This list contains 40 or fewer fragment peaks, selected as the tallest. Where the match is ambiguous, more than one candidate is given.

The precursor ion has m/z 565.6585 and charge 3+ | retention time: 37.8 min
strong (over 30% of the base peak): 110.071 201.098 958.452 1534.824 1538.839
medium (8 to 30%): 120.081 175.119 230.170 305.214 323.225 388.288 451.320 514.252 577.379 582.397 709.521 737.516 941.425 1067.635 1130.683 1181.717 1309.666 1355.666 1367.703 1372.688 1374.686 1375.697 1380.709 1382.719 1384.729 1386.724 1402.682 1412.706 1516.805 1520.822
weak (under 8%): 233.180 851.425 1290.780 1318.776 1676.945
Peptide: [TMTpro]-K[TMTpro]PFAEHW[Oxidation]R
Match confidence: probable
Backbone bonds with an ion: 4 of 7 | Species: Rattus norvegicus | Precursor neutral mass: 1693.954 Da | Residues the ladder does not order: P2-E5
Peak identities: imm. H (110.071), imm. F (120.081), y1 (175.119), cleaved tag (305.214), y3 (514.252), a1 (709.521), b1 (737.516), y7-NH3 (941.425), y7 (958.452), b5 (1181.717), a6 (1290.780), b6 (1318.776)

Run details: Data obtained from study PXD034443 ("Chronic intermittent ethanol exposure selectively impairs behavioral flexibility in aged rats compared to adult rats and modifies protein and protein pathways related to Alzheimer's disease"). The biological source of the sample is Rattus norvegicus. Sample conditions: material: hippocampus; time: young adult (8 weeks old at start); tmt mix: ethanol gavage and water gavage rats; fraction: 16. Peptides were generated by digestion with trypsin. MS instrument: Q Exactive HF.